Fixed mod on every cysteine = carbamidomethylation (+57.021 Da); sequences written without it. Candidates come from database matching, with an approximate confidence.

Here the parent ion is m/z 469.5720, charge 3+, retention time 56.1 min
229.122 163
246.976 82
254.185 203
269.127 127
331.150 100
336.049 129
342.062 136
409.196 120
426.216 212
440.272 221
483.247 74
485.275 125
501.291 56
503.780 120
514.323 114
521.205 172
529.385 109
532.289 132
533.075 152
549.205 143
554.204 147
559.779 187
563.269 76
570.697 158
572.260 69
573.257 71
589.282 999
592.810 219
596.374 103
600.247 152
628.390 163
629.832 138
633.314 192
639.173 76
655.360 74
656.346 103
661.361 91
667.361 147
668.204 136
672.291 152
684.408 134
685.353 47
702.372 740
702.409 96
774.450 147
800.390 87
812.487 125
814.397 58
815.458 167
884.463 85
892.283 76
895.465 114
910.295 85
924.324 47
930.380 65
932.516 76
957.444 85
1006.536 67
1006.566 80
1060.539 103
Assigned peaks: 426.216 = y(3), 589.282 = y(4), 702.372 = y(5), 815.458 = y(6), 1060.539 = y(8), 559.779 = b(10)++, 409.196 = y(3)-NH3, 572.260 = y(4)-NH3, 685.353 = y(5)-NH3
Top hit: AAFGMNIIYHNR
Match confidence: high, 99%
Also possible: none
Modified residues: none | Elemental formula: C63H95N19O16S | Calculated mass: 1405.6925 Da | Explained intensity: 31% | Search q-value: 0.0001 | Source protein: Glyoxylate/hydroxypyruvate reductase B (SAMN05444388_11384, A0A1M5UBF2) | Location: 167-178 | Taxon: Flavobacterium johnsoniae | Residues the ladder does not order: A1-G4, M5-N6, N11-R12

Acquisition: Species: Flavobacterium johnsoniae. Sample conditions: medium: CYE medium. Proteins were cut into peptides with trypsin. Analysis was carried out on timsTOF Pro.